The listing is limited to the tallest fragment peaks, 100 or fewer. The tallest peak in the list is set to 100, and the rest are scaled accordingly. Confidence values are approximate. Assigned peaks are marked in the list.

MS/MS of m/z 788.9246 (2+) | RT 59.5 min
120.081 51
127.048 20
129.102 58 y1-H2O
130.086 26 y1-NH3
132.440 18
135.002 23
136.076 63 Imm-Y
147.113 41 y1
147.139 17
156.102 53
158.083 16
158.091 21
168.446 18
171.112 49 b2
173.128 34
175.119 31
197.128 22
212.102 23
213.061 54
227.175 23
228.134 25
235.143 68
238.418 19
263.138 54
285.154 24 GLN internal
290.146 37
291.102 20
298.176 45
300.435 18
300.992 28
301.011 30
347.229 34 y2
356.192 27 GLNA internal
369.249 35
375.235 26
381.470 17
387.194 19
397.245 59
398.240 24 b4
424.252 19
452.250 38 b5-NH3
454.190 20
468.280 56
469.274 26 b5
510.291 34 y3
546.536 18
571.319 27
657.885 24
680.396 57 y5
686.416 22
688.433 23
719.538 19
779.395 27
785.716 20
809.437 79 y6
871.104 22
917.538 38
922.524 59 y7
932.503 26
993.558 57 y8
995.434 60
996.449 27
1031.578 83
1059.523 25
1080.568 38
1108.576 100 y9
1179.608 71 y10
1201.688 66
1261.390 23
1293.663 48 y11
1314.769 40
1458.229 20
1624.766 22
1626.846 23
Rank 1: LGLNADAIEGLYK[Lactyl]K
Confidence: highly likely
Modifications: lactylation on K13
Precursor mass error: -10.3 ppm
Bond coverage: 11 of 13
Precursor neutral mass: 1575.835 Da
Stretches of unproven order: L1-G2, G10-L11

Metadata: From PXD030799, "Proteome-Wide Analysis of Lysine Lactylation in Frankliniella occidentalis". The analysed material came from Frankliniella sp. BIOUG14947-G11. Experimental condition: material: whole insect; extract: anti-lactyllysine immunoaffinity enrichment. The digest was prepared with trypsin. MS2 spectra: HCD, acquired on Q Exactive HF.